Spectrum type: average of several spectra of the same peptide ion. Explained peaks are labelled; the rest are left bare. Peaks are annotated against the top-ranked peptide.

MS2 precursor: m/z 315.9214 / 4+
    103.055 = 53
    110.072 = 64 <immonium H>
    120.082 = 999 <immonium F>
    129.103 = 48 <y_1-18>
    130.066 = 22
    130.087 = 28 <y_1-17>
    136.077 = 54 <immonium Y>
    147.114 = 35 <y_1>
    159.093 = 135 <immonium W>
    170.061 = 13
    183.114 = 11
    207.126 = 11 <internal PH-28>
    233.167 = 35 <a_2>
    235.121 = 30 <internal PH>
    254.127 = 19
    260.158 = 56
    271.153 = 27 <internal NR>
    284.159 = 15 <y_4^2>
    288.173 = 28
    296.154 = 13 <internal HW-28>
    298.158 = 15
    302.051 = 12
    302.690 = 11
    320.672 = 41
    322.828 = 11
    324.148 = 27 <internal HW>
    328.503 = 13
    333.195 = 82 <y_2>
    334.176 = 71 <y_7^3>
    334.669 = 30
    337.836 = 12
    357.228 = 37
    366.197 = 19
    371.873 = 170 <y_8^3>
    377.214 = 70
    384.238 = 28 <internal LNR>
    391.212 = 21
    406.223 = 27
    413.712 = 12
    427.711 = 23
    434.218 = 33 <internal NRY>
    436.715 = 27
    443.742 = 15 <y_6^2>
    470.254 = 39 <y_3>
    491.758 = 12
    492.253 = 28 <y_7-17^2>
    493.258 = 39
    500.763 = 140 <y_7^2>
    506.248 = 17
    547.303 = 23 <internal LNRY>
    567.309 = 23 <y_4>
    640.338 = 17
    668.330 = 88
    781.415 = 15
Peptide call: FLNRYPHWK (high)
Modified residues: none; Calculated mass: 1259.6564 Da; Matched intensity: 74%; Bonds covered: 7 of 8; Protein: Bifunctional chorismate mutase/prephenate dehydratase (pheA, P0A9J8); Protein positions: 219-227; Taxon: Escherichia coli; Residues the ladder does not order: R4-Y5

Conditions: Biological source: Escherichia coli. Spectra were acquired by HCD fragmentation.